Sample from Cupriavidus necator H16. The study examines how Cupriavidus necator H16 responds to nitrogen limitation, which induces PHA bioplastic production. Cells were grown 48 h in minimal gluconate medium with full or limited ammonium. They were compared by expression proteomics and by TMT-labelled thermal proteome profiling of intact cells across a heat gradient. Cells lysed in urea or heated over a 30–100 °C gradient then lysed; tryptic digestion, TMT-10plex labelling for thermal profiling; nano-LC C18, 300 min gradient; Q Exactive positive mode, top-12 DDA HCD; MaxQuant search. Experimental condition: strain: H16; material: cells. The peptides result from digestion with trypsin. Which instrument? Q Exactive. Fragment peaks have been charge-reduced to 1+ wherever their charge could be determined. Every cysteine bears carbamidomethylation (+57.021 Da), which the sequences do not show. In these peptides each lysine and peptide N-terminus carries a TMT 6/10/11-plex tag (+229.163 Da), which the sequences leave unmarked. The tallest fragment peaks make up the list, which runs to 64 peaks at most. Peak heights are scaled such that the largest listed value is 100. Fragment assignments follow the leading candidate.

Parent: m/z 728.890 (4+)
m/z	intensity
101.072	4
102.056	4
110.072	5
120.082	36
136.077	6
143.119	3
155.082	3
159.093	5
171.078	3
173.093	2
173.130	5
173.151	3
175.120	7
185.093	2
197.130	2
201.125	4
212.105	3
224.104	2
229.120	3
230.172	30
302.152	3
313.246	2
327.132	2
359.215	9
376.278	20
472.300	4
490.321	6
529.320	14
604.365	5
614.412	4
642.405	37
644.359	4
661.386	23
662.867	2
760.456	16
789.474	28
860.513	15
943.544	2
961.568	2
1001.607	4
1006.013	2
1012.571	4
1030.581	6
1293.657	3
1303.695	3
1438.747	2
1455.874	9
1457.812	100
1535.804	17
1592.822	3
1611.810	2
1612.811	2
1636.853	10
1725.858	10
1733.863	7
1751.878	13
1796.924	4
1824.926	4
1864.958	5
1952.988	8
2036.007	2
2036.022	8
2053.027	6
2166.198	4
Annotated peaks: [(376.278, "y1"), (490.321, "y2"), (604.365, "y3"), (661.386, "y4"), (760.456, "y5"), (1438.747, "y11"), (1535.804, "y12"), (1636.853, "y13"), (1751.878, "y14"), (1864.958, "y15"), (2053.027, "y17"), (359.215, "b1"), (472.300, "b2"), (529.320, "b3"), (642.405, "b4"), (789.474, "b5"), (860.513, "b6"), (961.568, "b7"), (1611.810, "b13"), (1725.858, "b14"), (1824.926, "b15"), (1952.988, "b16"), (644.359, "y4-NH3"), (1733.863, "y14-H2O"), (2036.007, "y17-NH3"), (943.544, "b7-H2O"), (1030.581, "b8-H2O"), (2036.022, "b17-H2O"), (614.412, "a4"), (1796.924, "a15"), (155.082, "int(AT-H2O)"), (173.093, "int(AT)"), (173.130, "int(SL-CO)"), (201.125, "int(SL)"), (229.120, "int(LD)"), (101.072, "imm Q"), (102.056, "imm E"), (120.082, "imm F"), (230.172, "intact tag"), (1612.811, "b13 iso1")]
Proposed sequence: EIGLFATSLDTPDNVQTVVGNNK with a sodium ion in place of a proton (+21.982 Da) (unlocalised)
Estimated probability: 0.90
Also possible: none close
Organism: Cupriavidus necator | Precursor neutral mass: 2911.531 Da